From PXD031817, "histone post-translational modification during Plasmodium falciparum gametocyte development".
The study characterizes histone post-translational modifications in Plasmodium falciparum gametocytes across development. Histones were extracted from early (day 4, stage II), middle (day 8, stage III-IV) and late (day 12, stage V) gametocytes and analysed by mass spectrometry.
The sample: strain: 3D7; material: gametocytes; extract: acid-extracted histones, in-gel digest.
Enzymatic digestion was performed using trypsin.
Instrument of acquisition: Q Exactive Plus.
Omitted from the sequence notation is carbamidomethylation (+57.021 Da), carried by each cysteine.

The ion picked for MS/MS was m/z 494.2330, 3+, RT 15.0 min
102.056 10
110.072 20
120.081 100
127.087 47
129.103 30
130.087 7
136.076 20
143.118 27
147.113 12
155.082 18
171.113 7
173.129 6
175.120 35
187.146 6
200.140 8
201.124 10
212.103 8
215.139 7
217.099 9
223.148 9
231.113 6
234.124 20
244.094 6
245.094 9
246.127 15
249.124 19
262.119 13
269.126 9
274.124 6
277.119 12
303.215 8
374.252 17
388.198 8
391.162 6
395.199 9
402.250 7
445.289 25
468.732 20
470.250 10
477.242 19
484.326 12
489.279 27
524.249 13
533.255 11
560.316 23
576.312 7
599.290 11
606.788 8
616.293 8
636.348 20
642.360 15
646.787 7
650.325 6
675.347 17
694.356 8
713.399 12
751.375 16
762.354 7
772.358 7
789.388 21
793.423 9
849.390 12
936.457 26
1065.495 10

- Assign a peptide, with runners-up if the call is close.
  * GPNFEFNDDAAKR 99%

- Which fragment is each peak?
  120.081 Imm-F | 127.087 a2 | 175.120 y1 | 936.457 y8 | 445.289 y4 | 560.316 y5 | 789.388 y7 | 468.732 y8++ | 234.124 int. NF-CO | 249.124 int. FE-CO | 155.082 b2 | 675.347 y6 | 374.252 y3 | 524.249 y9-H2O++ | 262.119 int. NF | 277.119 int. FE | 533.255 y9++ | 1065.495 y9 | 102.056 Imm-E | 395.199 y7++ | 269.126 b3 | 223.148 y4++ | 212.103 int. PN | 200.140 int. AK | 606.788 y10++ | 303.215 y2 | 772.358 y7-NH3 | 391.162 int. NFE

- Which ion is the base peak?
  Assignment for m/z 120.081: Imm-F, i.e. the immonium ion of phenylalanine.

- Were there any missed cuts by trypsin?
  Yes; the enzyme missed 1, after K12.

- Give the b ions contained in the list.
  b2 and b3.

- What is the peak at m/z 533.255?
  The peak at m/z 533.255 is y9++: the last 9 residues (EFNDDAAKR), charge 2+.